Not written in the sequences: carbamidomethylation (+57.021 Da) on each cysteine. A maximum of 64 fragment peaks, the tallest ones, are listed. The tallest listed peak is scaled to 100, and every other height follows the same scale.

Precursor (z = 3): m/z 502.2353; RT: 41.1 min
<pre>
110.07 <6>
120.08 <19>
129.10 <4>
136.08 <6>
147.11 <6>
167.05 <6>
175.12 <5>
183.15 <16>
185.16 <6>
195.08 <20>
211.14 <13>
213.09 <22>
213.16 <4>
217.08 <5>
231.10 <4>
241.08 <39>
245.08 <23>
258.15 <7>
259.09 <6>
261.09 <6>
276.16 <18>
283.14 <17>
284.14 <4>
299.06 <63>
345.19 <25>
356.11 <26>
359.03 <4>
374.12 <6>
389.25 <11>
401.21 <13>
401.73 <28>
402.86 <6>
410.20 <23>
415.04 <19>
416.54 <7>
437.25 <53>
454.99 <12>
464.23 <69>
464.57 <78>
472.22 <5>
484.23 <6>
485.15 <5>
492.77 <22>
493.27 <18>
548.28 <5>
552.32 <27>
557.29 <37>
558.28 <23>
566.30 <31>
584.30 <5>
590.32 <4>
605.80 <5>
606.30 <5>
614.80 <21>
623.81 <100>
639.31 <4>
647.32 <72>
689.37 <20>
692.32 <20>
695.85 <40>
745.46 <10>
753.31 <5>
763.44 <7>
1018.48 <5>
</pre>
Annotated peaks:
  175.12 y1
  389.25 y3
  552.32 y4
  689.37 y5
  345.19 y5^2
  401.73 y6^2
  437.25 y7^2
  566.30 y9^2
  623.81 y10^2
  259.09 b2
  374.12 b3
  492.77 y8-18^2
  493.27 y8-17^2
  557.29 y9-18^2
  614.80 y10-18^2
  241.08 b2-18
  356.11 b3-18
  485.15 b4-18
  231.10 a2
  217.08 internal-ED-28
  245.08 internal-ED
  110.07 H immonium
  136.08 Y immonium
Hits:
1. EEDEEALHYLTR [confident]
Modifications: none
Molecular formula: C64H97N17O25
Monoisotopic mass: 1503.6842 Da
Matched intensity: 43%
Bonds covered: 8 of 11
From protein: Protein SET (SET, Q01105)
Position in protein: 111-122
Organism: Homo sapiens
Precursor neutral mass: 1503.684 Da
Order not fixed by the main ion series: L10-T11

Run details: Taxon: Homo sapiens. Fragmentation was done with HCD.